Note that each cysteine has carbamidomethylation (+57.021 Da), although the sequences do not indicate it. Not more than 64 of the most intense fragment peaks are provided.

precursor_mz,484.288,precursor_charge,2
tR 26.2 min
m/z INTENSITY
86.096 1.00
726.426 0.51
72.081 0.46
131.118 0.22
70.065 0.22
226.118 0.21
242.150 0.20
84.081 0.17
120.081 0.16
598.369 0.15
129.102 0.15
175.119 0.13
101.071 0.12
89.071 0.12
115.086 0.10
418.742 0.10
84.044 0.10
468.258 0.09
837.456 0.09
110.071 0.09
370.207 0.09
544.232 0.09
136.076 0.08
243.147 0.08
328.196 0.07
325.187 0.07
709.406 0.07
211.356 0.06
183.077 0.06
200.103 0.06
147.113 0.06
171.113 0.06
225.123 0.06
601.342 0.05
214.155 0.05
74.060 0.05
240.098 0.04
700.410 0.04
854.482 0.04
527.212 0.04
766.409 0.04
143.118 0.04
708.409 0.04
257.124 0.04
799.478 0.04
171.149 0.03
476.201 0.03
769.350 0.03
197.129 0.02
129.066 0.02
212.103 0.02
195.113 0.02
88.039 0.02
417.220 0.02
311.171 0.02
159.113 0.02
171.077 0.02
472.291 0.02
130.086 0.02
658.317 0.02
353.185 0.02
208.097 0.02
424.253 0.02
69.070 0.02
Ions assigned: 175.119 -> y1, 243.147 -> y4²⁺, 598.369 -> y5, 726.426 -> y6, 854.482 -> y7, 242.150 -> b2, 370.207 -> b3, 468.258 -> y4-NH3, 837.456 -> y7-NH3, 225.123 -> b2-NH3, 353.185 -> b3-NH3, 214.155 -> a2, 212.103 -> PN internal, 257.124 -> QQ internal, 311.171 -> PNV internal, 325.187 -> IPN internal, 424.253 -> IPNV internal, 70.065 -> imm P, 72.081 -> imm V, 84.044 -> imm Q-NH3, 86.096 -> imm L/I, 101.071 -> imm Q
Peptide call: IQQIPNVR [99%]
Chemical formula: C42H74N14O12 | Theoretical neutral mass: 966.5611 Da | Matched intensity: 57% | Cleavages seen: 5 of 7 | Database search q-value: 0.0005 | Species: Homo sapiens | Precursor neutral mass: 966.561 Da

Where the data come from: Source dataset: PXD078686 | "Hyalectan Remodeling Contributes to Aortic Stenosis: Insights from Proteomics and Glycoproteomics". Biological source: Homo sapiens. Conditions of this sample: material: aortic valve leaflet; extract: 4 M guanidine hydrochloride extract (core matrisome), deglycosylated. Enzyme: trypsin. The instrument was Q Exactive HF, and the fragmentation method was HCD.